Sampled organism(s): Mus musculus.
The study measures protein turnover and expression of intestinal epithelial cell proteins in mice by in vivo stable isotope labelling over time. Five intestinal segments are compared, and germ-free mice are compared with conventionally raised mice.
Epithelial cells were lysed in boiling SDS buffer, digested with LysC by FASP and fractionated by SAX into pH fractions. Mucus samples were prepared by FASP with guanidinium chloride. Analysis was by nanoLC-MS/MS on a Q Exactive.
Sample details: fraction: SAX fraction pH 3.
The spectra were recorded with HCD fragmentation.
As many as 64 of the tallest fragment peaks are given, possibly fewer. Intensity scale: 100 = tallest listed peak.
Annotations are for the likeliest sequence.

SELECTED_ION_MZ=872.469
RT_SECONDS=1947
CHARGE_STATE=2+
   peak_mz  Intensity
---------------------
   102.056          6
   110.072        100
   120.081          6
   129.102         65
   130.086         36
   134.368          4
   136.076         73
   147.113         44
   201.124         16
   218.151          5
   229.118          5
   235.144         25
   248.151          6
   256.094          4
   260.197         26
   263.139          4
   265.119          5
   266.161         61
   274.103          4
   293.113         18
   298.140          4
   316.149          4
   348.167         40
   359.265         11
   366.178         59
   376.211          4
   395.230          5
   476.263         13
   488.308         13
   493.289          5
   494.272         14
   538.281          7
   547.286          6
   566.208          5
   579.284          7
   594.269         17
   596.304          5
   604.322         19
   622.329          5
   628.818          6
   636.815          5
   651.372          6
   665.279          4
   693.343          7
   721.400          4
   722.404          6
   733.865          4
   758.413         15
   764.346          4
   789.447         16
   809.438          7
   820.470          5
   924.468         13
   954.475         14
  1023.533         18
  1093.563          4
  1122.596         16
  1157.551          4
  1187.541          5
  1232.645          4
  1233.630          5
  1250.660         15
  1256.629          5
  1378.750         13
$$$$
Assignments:
147.113  y1
260.197  y2
359.265  y3
488.308  y4
651.372  y5
722.404  y6
809.438  y7
924.468  y8
1023.533  y9
1122.596  y10
1250.660  y11
1378.750  y12
758.413  y13(2+)
229.118  b2
366.178  b3
494.272  b4
622.329  b5
721.400  b6
820.470  b7
1093.563  b10
547.286  b10(2+)
1256.629  b11
628.818  b11(2+)
693.343  b12(2+)
129.102  y1-H2O
130.086  y1-NH3
1232.645  y11-H2O
1233.630  y11-NH3
348.167  b3-H2O
476.263  b4-H2O
604.322  b5-H2O
538.281  b10-H2O(2+)
733.865  b13-H2O(2+)
102.056  a1
201.124  a2
256.094  internal-DSA-H2O
265.119  internal-YE-CO
266.161  internal-HK
274.103  internal-DSA
293.113  internal-YE
493.289  internal-VHKQ
110.072  imm. H
136.076  imm. Y
Top candidate: EVHKQVVDSAYEVIK
Est. probability: 99%
Modified residues: none | Explained intensity: 84% | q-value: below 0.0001 | From protein: L-lactate dehydrogenase A chain (Ldha, P06151) | Position in protein: 229-243 | Species: Mus musculus